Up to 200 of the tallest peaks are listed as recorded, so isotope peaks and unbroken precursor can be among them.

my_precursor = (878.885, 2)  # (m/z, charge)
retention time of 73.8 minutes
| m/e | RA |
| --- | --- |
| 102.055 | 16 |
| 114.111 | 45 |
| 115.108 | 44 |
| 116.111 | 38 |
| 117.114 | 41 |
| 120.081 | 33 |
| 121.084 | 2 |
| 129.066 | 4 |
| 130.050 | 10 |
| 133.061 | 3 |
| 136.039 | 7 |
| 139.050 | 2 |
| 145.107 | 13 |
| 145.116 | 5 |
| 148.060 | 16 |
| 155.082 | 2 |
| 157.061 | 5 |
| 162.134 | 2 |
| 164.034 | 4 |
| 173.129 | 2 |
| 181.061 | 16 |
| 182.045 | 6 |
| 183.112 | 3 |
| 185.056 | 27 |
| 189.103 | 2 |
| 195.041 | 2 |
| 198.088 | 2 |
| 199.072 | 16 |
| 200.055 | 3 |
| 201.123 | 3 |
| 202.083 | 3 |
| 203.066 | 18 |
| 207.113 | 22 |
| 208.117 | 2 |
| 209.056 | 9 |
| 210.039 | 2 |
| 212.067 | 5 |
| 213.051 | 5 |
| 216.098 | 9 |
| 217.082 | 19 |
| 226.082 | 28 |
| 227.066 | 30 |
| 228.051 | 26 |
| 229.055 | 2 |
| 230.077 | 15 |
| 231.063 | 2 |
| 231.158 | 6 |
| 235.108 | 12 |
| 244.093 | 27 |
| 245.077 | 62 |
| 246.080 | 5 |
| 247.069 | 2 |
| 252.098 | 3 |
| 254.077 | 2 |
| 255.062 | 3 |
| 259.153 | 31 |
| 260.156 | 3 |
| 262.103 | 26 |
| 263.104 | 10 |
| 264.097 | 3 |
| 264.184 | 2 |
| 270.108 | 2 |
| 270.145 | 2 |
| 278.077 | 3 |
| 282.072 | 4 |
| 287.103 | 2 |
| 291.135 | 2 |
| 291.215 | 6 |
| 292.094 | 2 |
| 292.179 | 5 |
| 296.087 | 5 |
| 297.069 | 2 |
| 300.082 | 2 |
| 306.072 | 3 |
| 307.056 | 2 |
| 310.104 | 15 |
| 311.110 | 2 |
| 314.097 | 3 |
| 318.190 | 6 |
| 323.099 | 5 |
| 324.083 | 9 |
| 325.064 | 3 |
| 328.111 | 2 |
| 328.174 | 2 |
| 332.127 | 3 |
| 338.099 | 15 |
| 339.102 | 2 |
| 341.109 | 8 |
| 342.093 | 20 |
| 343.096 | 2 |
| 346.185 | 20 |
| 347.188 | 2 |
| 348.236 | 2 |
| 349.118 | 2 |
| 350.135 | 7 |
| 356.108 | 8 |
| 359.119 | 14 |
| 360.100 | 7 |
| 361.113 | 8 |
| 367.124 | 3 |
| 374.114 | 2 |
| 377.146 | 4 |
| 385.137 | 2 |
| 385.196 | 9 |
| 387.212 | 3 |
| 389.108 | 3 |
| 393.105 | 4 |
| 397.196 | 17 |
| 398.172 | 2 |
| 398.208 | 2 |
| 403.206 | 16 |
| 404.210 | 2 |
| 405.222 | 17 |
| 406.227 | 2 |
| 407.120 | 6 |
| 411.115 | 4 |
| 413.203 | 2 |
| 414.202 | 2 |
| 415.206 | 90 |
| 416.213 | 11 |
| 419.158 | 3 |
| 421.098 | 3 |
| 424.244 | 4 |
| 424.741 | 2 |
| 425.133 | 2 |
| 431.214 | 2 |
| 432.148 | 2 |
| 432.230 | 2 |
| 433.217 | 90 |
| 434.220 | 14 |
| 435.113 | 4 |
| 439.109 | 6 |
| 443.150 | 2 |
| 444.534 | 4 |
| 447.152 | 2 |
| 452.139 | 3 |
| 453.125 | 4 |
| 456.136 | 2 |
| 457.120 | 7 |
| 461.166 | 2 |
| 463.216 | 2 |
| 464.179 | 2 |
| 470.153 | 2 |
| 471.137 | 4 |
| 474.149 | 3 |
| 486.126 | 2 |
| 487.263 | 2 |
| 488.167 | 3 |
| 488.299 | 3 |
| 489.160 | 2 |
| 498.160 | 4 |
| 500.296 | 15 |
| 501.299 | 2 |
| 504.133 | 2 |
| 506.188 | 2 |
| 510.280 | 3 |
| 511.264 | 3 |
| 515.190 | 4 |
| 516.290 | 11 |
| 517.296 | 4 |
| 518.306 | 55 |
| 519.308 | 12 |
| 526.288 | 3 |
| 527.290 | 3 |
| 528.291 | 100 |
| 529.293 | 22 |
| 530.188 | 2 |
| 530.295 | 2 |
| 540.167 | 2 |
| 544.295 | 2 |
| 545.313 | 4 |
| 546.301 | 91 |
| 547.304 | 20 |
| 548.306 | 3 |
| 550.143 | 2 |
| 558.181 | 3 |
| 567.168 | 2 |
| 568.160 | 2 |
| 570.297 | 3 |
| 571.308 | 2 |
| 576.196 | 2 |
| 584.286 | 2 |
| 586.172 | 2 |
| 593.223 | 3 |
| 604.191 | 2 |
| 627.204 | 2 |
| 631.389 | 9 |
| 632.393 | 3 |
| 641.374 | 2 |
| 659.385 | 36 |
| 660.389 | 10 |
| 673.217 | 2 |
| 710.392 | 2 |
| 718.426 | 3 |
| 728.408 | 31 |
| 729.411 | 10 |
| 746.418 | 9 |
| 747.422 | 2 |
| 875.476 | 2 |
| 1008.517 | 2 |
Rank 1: (+144.10)-NSSLLSFDNEDENE
P(correct): 0.99
Formula: C69[13C]3H109N18[15N]O32
Calculated mass: 1755.7557 Da
Share of listed intensity explained: 64%
Bonds covered: 9 of 13
Taxon: Homo sapiens
Neutral mass: 1755.755 Da
Ion assignments: 102.055 = immonium E | 114.111 = reporter | 115.108 = reporter | 116.111 = reporter | 117.114 = reporter | 120.081 = immonium F | 121.084 = immonium F iso1 | 130.050 = y1-H2O | 148.060 = y1 | 173.129 = internal-SL-CO | 183.112 = internal-SL-H2O | 201.123 = internal-SL | 202.083 = internal-DN-CO | 207.113 = internal-SF-CO | 208.117 = internal-SF-CO iso1 | 230.077 = internal-DN | 231.158 = a1 | 235.108 = internal-SF | 244.093 = y2-H2O | 245.077 = y2-NH3 | 246.080 = y2-NH3 iso1 | 259.153 = b1 | 260.156 = b1 iso1 | 262.103 = y2 | 263.104 = internal-FD | 318.190 = a2 | 328.174 = b2-H2O | 332.127 = internal-SFD-H2O | 341.109 = internal-DNE-H2O | 346.185 = b2 | 347.188 = b2 iso1 | 350.135 = internal-SFD | 359.119 = internal-DNE | 377.146 = internal-FDN | 405.222 = a3 | 406.227 = a3 iso1 | 415.206 = b3-H2O | 416.213 = b3-H2O iso1 | 433.217 = b3 | 434.220 = b3 iso1 | 463.216 = internal-LSFD | 464.179 = internal-SFDN | 474.149 = internal-DNED | 488.167 = y4-H2O | 506.188 = internal-FDNE | 518.306 = a4 | 519.308 = a4 iso1 | 528.291 = b4-H2O | 529.293 = b4-H2O iso1 | 530.295 = b4-H2O iso2 | 546.301 = b4 | 547.304 = b4 iso1 | 548.306 = b4 iso2 | 631.389 = a5 | 632.393 = a5 iso1 | 641.374 = b5-H2O | 659.385 = b5 | 660.389 = b5 iso1 | 718.426 = a6 | 728.408 = b6-H2O | 729.411 = b6-H2O iso1 | 746.418 = b6 | 747.422 = b6 iso1 | 875.476 = b7-H2O | 1008.517 = b8

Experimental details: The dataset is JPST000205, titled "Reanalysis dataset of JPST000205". Source species: Homo sapiens. Sample conditions: strain: HCT116; material: cells; health: colorectal cancer; itraq mix: metastatic clone (116, 117) vs non-metastatic parent clone (114, 115). The digestion used trypsin. Which instrument? LTQ Orbitrap Velos.